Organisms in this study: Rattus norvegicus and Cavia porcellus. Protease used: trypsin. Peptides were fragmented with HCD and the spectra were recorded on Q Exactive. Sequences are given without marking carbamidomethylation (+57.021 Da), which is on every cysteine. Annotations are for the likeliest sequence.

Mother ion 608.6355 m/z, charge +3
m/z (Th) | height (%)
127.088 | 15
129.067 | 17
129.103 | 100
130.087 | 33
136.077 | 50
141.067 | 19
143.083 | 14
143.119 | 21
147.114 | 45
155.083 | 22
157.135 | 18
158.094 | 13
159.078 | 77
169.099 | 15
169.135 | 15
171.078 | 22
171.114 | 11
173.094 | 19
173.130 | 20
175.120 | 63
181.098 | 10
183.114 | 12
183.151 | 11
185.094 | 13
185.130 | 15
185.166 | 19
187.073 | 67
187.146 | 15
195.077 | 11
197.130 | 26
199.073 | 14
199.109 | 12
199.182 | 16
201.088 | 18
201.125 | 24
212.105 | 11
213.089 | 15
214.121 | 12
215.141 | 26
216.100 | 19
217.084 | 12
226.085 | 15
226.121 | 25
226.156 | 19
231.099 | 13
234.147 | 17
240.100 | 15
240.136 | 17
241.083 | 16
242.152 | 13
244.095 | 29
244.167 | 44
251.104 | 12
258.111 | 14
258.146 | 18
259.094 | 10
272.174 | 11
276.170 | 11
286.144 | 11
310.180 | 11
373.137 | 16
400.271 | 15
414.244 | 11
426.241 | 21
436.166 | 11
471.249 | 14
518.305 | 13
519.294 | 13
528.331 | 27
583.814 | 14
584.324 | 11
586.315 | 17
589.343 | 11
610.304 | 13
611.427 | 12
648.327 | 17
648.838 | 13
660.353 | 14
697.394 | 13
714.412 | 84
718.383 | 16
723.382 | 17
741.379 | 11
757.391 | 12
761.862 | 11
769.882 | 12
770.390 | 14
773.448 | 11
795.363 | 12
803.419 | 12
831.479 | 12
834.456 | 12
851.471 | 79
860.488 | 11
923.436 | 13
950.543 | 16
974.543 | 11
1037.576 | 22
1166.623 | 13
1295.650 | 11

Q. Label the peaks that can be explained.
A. 129.103 [y1-H2O], 130.087 [y1-NH3], 147.114 [y1], 159.078 [a2], 187.073 [b2], 226.156 [y2-H2O], 244.167 [y2], 258.146 [a3], 286.144 [b3], 373.137 [int. NEE], 400.271 [y3], 426.241 [y6++], 471.249 [int. WQR], 519.294 [y8++], 528.331 [y4], 583.814 [y9++], 648.327 [y10++], 697.394 [y5-NH3], 714.412 [y5], 769.882 [y12++], 770.390 [y12++ isotope], 834.456 [y6-NH3], 851.471 [y6], 950.543 [y7], 1037.576 [y8], 1166.623 [y9], 1295.650 [y10]

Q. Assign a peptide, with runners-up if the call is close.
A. DAVNEEESVHWQRPK
Conf.: near certain

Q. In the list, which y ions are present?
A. y1, y2, y3, y4, y5, y6, y7, y8, y9, y10 and y12.

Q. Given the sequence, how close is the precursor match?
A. The m/z should be 608.6272 in theory, so the error is +13.6 ppm.

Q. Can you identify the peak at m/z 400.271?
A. That peak, m/z 400.271, is y3: the last 3 residues (RPK), charge 1+.

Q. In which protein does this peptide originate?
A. Alpha-1-macroglobulin (A1m, Q63041, Rattus norvegicus), residues 1187 to 1201; number of other genes with the same peptide: 1.